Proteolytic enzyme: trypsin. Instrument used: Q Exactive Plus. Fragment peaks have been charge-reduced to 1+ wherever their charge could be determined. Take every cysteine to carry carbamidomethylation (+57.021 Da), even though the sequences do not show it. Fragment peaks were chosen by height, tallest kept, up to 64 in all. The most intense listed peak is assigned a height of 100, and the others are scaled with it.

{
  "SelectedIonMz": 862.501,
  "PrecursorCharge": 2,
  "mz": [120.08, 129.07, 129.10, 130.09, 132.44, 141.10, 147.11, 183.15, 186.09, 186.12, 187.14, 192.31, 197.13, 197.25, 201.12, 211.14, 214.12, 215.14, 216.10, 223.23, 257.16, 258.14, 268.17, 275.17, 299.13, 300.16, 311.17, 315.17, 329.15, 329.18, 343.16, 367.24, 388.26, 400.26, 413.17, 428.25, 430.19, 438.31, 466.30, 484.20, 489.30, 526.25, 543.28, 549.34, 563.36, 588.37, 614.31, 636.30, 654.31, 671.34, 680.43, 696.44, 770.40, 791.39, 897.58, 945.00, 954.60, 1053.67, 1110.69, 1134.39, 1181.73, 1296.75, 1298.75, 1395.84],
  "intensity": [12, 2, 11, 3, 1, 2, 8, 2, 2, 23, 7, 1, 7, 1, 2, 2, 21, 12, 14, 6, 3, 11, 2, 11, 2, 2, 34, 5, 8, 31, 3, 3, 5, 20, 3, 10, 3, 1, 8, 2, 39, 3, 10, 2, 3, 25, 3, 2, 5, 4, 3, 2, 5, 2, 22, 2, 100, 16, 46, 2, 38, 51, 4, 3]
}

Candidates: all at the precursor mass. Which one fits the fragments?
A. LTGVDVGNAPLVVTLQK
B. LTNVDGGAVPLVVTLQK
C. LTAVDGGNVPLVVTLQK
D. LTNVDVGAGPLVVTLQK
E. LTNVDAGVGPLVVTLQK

LTNVDAGVGPLVVTLQK, choice E. b and y ions with a match: 7 for A, 13 for B, 9 for C, 15 for D and 18 for E.

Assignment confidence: very strong
Annotated peaks:
y_1+ 147.11
y_2+ 275.17
y_3+ 388.26
y_4+ 489.30
y_5+ 588.37
y_8+ 897.58
y_9+ 954.60
y_10+ 1053.67
y_11+ 1110.69
y_12+ 1181.73
y_13+ 1296.75
b_2+ 215.14
b_3+ 329.18
b_4+ 428.25
b_5+ 543.28
b_6+ 614.31
b_7+ 671.34
b_8+ 770.40
y_1-H2O+ 129.10
y_1-NH3+ 130.09
y_2-H2O+ 257.16
y_2-NH3+ 258.14
b_2-H2O+ 197.13
b_3-H2O+ 311.17
b_5-NH3+ 526.25
b_7-NH3+ 654.31
a_2+ 187.14
a_4+ 400.26
int(AG) 129.07
int(PL-CO) 183.15
int(NV-CO) 186.12
int(VT) 201.12
int(PL) 211.14
int(NV) 214.12
int(TN) 216.10
int(GPL) 268.17
int(TNV) 315.17
int(NVD) 329.15
int(VDAG) 343.16
int(VGPL) 367.24
int(TNVD) 430.19